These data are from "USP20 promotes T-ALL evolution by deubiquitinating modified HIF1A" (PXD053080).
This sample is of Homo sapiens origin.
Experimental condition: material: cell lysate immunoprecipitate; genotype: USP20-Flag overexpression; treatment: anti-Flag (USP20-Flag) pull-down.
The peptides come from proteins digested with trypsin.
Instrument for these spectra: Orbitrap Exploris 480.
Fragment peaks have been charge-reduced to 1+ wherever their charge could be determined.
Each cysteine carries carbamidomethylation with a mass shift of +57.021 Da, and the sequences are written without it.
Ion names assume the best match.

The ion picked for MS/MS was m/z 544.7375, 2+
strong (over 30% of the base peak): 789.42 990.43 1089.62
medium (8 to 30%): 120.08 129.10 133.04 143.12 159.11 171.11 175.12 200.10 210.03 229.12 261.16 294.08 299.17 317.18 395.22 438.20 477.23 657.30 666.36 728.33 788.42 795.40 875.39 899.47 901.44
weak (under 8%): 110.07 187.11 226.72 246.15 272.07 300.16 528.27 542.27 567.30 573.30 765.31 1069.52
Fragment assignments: 294.08 = y2 +CD, 567.30 = b6, 666.36 = b7 +V, 795.40 = b8 +E, 110.07 = imm H, 133.04 = imm C(cam)
Candidate: ASAHSIVECD
Confidence in the match: 0.60
Neutral mass: 1087.460 Da